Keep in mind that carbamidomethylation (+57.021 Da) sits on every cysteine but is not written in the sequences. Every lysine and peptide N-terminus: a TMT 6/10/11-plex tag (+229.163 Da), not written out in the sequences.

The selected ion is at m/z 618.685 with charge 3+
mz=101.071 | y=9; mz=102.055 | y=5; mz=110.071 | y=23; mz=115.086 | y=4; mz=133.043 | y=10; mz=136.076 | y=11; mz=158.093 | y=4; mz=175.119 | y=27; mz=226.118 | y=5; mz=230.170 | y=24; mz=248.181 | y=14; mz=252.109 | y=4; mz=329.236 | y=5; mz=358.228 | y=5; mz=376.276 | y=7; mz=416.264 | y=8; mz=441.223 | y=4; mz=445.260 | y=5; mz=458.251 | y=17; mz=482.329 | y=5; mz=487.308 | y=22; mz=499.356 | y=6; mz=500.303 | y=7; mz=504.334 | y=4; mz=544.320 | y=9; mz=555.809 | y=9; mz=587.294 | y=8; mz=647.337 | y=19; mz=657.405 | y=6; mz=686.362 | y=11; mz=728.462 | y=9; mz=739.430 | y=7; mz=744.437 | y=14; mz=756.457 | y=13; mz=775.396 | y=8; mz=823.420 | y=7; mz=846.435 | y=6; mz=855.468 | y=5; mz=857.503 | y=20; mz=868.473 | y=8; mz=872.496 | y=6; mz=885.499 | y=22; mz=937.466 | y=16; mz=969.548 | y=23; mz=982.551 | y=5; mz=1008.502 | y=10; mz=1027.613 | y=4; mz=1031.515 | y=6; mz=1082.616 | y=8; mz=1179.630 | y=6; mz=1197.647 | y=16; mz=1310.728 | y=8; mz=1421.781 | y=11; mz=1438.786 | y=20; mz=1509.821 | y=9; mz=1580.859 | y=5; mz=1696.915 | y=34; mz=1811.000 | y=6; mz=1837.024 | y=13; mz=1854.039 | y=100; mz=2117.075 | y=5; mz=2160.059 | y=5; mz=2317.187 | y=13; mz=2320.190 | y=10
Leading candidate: LRQEEPQSLQAAVR (0.99)
Modifications: only the fixed ones
Formula: C76[13C]4H137N24[15N]O25
Intensity explained: 54%
Organism: Homo sapiens
Explained peaks: y1 175.119 | y4 416.264 | y5 544.320 | y6 657.405 | y7 744.437 | y8 872.496 | y9 969.548 | b2 499.356 | b4 756.457 | b5 885.499 | b6 982.551 | b7 2+ 555.809 | b8 1197.647 | b9 1310.728 | b10 1438.786 | b11 1509.821 | b12 1580.859 | y1-NH3 158.093 | y8-NH3 855.468 | b2-NH3 482.329 | b4-NH3 739.430 | b5-NH3 868.473 | b8-H2O 1179.630 | a4 728.462 | a5 857.503 | p 1854.039 | immonium Q 101.071 | immonium E 102.055 | tag ion 230.170

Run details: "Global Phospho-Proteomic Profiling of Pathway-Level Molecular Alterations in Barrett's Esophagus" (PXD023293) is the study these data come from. The sample comes from Homo sapiens. Sample conditions: material: esophageal biopsy; multiplexed: Barrett's esophagus, paired adjacent normal and non-Barrett's control biopsies. Proteins were subjected to digestion with trypsin. The instrument was Q Exactive HF-X. Fragment peaks have been charge-reduced to 1+ wherever their charge could be determined.